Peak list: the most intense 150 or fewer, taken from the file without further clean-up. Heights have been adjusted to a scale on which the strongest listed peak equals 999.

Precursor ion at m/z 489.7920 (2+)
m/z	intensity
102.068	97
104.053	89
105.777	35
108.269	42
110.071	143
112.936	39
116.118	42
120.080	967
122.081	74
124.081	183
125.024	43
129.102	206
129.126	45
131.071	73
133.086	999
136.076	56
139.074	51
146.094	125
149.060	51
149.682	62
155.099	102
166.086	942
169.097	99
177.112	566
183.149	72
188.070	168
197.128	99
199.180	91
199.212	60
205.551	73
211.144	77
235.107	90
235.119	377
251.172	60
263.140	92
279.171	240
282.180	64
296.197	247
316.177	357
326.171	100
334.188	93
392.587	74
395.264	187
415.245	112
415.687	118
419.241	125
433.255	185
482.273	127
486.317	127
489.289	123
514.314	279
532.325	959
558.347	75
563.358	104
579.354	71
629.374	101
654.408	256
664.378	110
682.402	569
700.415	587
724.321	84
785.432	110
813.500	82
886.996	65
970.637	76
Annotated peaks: 166.09 (y1+ +F), 279.17 (y2+ +L), 235.12 (b2+ +HP), 334.19 (b3+ +V), 433.26 (b4+ +V), 532.33 (b5+ +V), 629.37 (b6+ +P), 700.42 (b7+ +A), 813.50 (b8+ +L), 316.18 (b3-H2O+), 415.25 (b4-H2O+), 514.31 (b5-H2O+), 682.40 (b7-H2O+), 169.10 (internal PA), 197.13 (internal PV), 282.18 (internal PAL), 296.20 (internal PVV), 395.26 (internal PVVV), 563.36 (internal PVVVPA), 110.07 (immonium H), 120.08 (immonium F)
Top candidate: HPVVVPALF [very strong, 99%]
Formula: C49H75N11O10
Mass error: -0.4 ppm
Matched intensity: 56%
Bond coverage: 7 of 8
Observed mass: 977.569 Da
Order not fixed by the main ion series: H1-P2

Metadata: The analysed material came from Caenorhabditis elegans. The sample: strain: syp-4::ha(ie29); gfp::cosa-1(meIs8); genotype: HA-tagged SYP-4, GFP-tagged COSA-1; material: meiotic nuclei from germline; time: young adult (48 hours after L1); medium: peptone-enriched nematode growth medium with E. coli OP50; treatment: bait: anti-HA antibody (SYP-4::HA); extract: anti-HA immunoprecipitation, in-gel digestion. The proteins had been digested by chymotrypsin.